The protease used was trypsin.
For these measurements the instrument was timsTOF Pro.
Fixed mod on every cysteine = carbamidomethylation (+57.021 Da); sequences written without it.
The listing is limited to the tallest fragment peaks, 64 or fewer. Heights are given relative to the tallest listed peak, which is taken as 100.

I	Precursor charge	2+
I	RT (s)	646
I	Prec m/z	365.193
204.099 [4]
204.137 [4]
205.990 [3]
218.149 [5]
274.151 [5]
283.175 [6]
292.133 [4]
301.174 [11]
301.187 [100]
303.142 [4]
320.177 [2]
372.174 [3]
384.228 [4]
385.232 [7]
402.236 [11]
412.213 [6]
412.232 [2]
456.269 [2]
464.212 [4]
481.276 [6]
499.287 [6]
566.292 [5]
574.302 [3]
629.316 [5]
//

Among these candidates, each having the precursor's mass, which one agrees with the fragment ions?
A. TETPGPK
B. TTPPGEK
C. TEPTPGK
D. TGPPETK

C: TEPTPGK. b and y ions matched: 2 for A, 0 for B, 4 for C and 0 for D.

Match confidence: 95%
Fragment assignments: 204.137 (y2 +GK); 301.187 (y3 +P); 402.236 (y4 +T); 499.287 (y5 +P); 283.175 (y3-H2O); 384.228 (y4-H2O); 481.276 (y5-H2O)